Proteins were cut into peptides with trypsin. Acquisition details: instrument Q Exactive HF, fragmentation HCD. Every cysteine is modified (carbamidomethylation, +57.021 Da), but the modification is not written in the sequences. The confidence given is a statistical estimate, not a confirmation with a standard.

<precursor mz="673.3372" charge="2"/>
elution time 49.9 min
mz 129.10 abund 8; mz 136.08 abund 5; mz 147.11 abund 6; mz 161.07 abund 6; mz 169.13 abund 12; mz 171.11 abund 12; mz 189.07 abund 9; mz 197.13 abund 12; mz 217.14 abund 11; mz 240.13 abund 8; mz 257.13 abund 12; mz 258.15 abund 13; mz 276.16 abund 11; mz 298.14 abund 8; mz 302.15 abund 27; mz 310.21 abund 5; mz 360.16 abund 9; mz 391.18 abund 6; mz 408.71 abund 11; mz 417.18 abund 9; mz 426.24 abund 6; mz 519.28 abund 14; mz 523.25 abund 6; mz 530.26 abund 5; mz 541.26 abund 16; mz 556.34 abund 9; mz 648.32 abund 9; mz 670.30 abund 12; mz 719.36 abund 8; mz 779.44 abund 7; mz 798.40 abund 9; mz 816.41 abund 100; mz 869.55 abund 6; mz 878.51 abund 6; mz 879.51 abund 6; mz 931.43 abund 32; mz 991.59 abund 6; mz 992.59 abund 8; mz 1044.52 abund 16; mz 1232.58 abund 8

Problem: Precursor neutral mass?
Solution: 1344.660 Da; that is (m/z − 1.00728) times 2.

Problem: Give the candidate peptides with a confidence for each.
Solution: LGMLDPAEKDEK
How sure: 0.99

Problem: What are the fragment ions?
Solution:
y1-18 129.10
y1 147.11
GM-28 internal 161.07
b2 171.11
GM internal 189.07
y2-18 258.15
y2 276.16
PAE internal 298.14
b3 302.15
MLD internal 360.16
y3 391.18
y7^2 408.71
GMLD internal 417.18
PAEK internal 426.24
y4 519.28
b5 530.26
PAEKD internal 541.26
y5 648.32
PAEKDE internal 670.30
y6 719.36
y7-18 798.40
y7 816.41
y8 931.43
y9 1044.52
y11 1232.58

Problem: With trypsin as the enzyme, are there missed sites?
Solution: Total missed: 1 (after K9).

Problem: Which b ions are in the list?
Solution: b2, b3 and b5.

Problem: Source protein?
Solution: Peroxiredoxin-6 (PRDX6, O77834), residues 114 to 125 (shared; other genes: 1).

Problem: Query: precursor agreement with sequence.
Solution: theoretical_mz=673.3370; error=+0.2 ppm.